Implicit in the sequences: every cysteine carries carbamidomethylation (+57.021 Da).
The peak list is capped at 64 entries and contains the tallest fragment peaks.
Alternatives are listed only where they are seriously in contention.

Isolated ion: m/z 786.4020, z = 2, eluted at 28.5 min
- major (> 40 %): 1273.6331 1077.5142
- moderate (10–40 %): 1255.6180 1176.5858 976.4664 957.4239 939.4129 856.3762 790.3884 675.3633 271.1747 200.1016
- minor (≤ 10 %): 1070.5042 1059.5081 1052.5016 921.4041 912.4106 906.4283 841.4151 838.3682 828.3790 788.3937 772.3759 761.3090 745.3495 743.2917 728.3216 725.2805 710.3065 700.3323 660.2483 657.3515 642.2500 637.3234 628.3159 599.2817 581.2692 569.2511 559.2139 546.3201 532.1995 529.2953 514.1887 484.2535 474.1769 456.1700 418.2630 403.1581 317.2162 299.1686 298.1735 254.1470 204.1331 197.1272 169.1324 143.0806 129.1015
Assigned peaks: 129.1015 y1-H2O, 143.0806 b2, 169.1324 int. VP-CO, 197.1272 int. VP, 200.1016 b3, 204.1331 y2, 254.1470 int. GVP, 271.1747 a4, 298.1735 int. PVT, 299.1686 b4, 317.2162 y3, 403.1581 int. TWD, 418.2630 y4, 474.1769 int. DEQT, 484.2535 int. PVTW, 529.2953 y5-NH3, 532.1995 int. TWDE, 546.3201 y5, 559.2139 int. WDEQ, 599.2817 int. PVTWD, 628.3159 y11-H2O^2, 637.3234 y11^2, 657.3515 y6-H2O, 675.3633 y6, 728.3216 int. PVTWDE, 772.3759 y7-H2O, 790.3884 y7, 976.4664 y8, 1059.5081 y9-H2O, 1077.5142 y9, 1176.5858 y10, 1255.6180 y11-H2O, 1273.6331 y11
Match: AAGVPVTWDEQTIGK (near certain)
Modifications: none
Calculated monoisotopic mass: 1570.7991 Da
Matched intensity: 73%
Bonds covered: 12 of 14
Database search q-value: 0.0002
Protein match: Isopropylmalate dehydrogenase-like domain-containing protein (PPAR00522_LOCUS17778, A0A7S0VFD1)
Location: 53-67
Measured neutral mass: 1570.789 Da

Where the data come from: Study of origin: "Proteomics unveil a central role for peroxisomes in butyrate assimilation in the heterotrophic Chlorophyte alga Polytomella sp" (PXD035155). The sample is from Polytomella sp. SAG 198.80. Sample details: strain: SAG 198.80; material: cells; medium: HAP medium with acetate (1 gC/L); time: exponential growth phase. Digestion protease: trypsin. The mass spectrometer was Q Exactive HF.